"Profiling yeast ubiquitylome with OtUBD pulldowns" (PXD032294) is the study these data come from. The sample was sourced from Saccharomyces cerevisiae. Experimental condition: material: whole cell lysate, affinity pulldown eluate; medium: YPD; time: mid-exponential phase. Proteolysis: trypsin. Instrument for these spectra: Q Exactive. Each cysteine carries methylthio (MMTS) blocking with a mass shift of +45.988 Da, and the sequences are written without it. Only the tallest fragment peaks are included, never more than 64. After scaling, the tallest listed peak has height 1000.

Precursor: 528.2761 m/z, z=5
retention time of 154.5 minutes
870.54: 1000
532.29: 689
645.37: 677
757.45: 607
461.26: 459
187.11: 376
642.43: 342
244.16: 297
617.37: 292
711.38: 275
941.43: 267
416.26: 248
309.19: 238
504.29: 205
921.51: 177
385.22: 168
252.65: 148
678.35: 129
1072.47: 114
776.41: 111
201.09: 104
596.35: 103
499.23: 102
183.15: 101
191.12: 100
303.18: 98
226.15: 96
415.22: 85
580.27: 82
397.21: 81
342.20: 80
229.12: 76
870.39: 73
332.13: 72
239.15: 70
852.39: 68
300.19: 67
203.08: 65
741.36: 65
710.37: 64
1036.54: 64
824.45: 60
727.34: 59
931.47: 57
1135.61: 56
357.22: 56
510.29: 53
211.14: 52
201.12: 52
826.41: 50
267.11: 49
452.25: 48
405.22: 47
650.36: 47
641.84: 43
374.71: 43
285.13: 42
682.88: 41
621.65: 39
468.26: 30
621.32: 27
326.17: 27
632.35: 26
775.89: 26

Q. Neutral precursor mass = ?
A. Subtract 1.00728 from the m/z and multiply the result by 5: 2636.344 Da.

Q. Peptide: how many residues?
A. A total of 22 residues.

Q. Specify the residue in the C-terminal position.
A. K (lysine).

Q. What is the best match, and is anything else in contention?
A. VREFLMAEIEHFVDPLDKSHPK
How sure: 0.99

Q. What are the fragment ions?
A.
- 532.29: b4
- 645.37: b5
- 461.26: y8²⁺
- 244.16: y2
- 617.37: a5
- 711.38: y6
- 504.29: a4
- 921.51: y8
- 385.22: b3
- 678.35: b11²⁺
- 776.41: b6
- 201.09: internal-AE
- 596.35: y5
- 499.23: internal-HFVD
- 183.15: internal-PL-CO
- 191.12: y3²⁺
- 226.15: y2-H2O
- 415.22: b7-H2O²⁺
- 229.12: internal-LD
- 332.13: internal-MAE
- 239.15: b2-NH3
- 203.08: internal-MA
- 710.37: y12²⁺
- 1036.54: y9
- 824.45: y7
- 931.47: y16²⁺
- 1135.61: y10
- 357.22: a3
- 211.14: internal-PL
- 201.12: internal-LD-CO
- 267.11: internal-EH
- 452.25: y8-H2O²⁺
- 641.84: y11²⁺
- 285.13: internal-HF
- 621.65: y16³⁺ M+1
- 621.32: y16³⁺
- 326.17: internal-DPL